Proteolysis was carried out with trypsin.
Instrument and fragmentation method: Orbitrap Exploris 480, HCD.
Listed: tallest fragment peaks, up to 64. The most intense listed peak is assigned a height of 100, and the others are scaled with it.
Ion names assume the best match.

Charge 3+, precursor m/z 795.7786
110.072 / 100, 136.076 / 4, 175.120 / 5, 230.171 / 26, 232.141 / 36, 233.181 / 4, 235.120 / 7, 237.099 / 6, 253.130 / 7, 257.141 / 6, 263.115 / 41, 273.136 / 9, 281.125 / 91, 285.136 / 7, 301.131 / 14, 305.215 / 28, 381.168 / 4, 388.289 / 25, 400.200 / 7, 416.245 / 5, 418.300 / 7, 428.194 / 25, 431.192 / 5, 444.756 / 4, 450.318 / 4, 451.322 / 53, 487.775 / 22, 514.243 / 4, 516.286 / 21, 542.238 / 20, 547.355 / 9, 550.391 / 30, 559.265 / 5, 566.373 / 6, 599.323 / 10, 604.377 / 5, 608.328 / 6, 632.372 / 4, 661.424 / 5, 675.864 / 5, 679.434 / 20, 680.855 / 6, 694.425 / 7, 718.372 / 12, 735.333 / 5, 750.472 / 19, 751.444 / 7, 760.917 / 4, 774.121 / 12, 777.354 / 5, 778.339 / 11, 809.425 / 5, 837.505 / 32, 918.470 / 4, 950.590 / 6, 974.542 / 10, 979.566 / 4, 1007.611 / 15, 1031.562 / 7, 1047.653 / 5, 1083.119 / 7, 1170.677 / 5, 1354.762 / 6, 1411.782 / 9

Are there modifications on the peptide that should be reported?
Reportable modification: yes; acetylation on the N-terminus, a TMTpro tag on K5 and a TMTpro tag on K16.

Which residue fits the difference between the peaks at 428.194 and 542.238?
Spacing 114.044 -> asparagine (N), residue mass 114.043.

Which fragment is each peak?
| m/z | ion |
|---|---|
| 451.322 | y(1) +K[TMTpro] |
| 550.391 | y(2) +V |
| 679.434 | y(3) +E |
| 750.472 | y(4) +A |
| 837.505 | y(5) +S |
| 950.590 | y(6) +L |
| 1007.611 | y(7) +G |
| 1170.677 | y(8) +Y |
| 1354.762 | y(10) +PS |
| 1411.782 | y(11) +G |
| 979.566 | y(13)^2 +NK[TMTpro] |
| 281.125 | b(2) +[Acetyl]-TH |
| 428.194 | b(3) +F |
| 542.238 | b(4) +N |
| 974.542 | b(5) +K[TMTpro] |
| 487.775 | b(5)^2 |
| 1031.562 | b(6) +G |
| 516.286 | b(6)^2 |
| 608.328 | b(8)^2 +PS |
| 718.372 | b(10)^2 +YG |
| 918.470 | b(14)^2 |
| 661.424 | y(3)-H2O |
| 263.115 | b(2)-H2O |
| 599.323 | b(8)-H2O^2 |
| 680.855 | b(9)-H2O^2 |
| 809.425 | b(12)-H2O^2 |
| 253.130 | a(2) |
| 400.200 | a(3) |
| 514.243 | a(4) |
| 257.141 | HF-CO internal |
| 285.136 | HF internal |
| 547.355 | NK[TMTpro] internal |
| 604.377 | NK[TMTpro]G internal |
| 694.425 | FNK[TMTpro] internal |
| 751.444 | FNK[TMTpro]G internal |
| 110.072 | H immonium |
| 136.076 | Y immonium |
| 305.215 | cleaved tag |

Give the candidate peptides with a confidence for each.
[Acetyl]-THFNK[TMTpro]GPSYGLSAEVK[TMTpro]
Confidence in the match: 0.99
Competing matches: nothing close